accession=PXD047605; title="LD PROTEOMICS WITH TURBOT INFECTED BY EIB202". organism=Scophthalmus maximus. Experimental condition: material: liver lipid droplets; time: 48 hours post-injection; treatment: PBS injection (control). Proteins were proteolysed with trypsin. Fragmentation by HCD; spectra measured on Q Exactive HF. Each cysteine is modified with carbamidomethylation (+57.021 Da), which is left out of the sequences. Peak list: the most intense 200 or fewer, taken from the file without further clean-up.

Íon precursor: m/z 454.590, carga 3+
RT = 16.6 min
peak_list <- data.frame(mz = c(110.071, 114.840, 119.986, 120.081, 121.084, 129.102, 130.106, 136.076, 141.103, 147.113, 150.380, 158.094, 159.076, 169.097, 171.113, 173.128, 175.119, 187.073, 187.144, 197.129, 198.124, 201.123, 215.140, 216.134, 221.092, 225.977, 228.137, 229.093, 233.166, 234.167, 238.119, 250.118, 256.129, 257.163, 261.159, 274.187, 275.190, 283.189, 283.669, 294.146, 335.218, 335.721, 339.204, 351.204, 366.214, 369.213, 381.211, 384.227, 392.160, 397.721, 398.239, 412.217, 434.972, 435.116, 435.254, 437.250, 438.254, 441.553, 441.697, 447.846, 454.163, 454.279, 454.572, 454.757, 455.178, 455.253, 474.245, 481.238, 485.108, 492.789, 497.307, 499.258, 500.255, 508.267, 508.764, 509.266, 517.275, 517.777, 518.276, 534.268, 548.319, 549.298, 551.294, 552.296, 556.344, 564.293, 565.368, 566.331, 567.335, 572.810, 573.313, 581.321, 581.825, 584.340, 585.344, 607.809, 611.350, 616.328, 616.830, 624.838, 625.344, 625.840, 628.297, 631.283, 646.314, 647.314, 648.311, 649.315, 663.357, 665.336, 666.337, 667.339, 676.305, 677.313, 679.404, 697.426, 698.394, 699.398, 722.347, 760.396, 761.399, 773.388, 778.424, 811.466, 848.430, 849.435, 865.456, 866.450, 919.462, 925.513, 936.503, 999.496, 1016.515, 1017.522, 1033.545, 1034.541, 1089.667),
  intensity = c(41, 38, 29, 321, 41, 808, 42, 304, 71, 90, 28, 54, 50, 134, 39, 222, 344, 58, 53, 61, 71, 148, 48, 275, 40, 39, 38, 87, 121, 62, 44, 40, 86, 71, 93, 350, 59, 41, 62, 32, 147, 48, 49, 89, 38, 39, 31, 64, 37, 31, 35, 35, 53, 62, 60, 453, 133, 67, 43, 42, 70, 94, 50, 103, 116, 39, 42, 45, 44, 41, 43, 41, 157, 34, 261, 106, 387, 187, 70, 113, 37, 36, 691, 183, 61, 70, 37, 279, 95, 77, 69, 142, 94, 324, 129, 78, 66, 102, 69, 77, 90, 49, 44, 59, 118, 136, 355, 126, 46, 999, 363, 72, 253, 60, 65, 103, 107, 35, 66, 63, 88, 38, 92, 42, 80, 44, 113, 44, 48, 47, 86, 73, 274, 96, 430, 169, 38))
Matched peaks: 136.08 imm Y, 141.10 int PA-CO, 158.09 y1-NH3, 159.08 int AS, 169.10 int PA, 173.13 a2, 175.12 y1, 198.12 int SK-H2O, 201.12 b2, 216.13 int SK, 229.09 int NN, 238.12 int PAS-H2O, 256.13 int PAS, 257.16 y2-NH3, 274.19 y2, 275.19 y2 iso1, 283.67 b6-H2O^2, 369.21 int PASL, 384.23 int SKPA, 397.72 b8-NH3^2, 437.25 y3, 438.25 y3 iso1, 497.31 b5, 508.27 y9-H2O^2, 508.76 y9-NH3^2, 509.27 y9-NH3^2 iso1, 517.28 y9^2, 517.78 y9^2 iso1, 518.28 y9^2 iso2, 534.27 y4-NH3, 551.29 y4, 552.30 y4 iso1, 556.34 a6, 566.33 b6-H2O, 567.34 b6-H2O iso1, 572.81 y10-NH3^2, 573.31 y10-NH3^2 iso1, 581.32 y10^2, 581.83 y10^2 iso1, 584.34 b6, 585.34 b6 iso1, 616.33 y11-NH3^2, 616.83 y11-NH3^2 iso1, 624.84 y11^2, 625.34 y11^2 iso1, 625.84 y11^2 iso2, 648.31 y5-NH3, 649.32 y5-NH3 iso1, 665.34 y5, 666.34 y5 iso1, 667.34 y5 iso2, 697.43 b7, 761.40 y6-NH3, 778.42 y6, 811.47 b8, 848.43 y7-NH3, 849.44 y7-NH3 iso1, 865.46 y7, 919.46 y8-NH3, 925.51 b9, 1016.52 y9-NH3, 1017.52 y9-NH3 iso1, 1033.55 y9, 1034.54 y9 iso1
Putative IDs: {"LSKPASLNNYVR": "99%"}
Modifications: none | Intensity explained: 65% | Bond coverage: 10 of 11 | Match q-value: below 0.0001 | Precursor neutral mass: 1360.748 Da | Residues the ladder does not order: P4-A5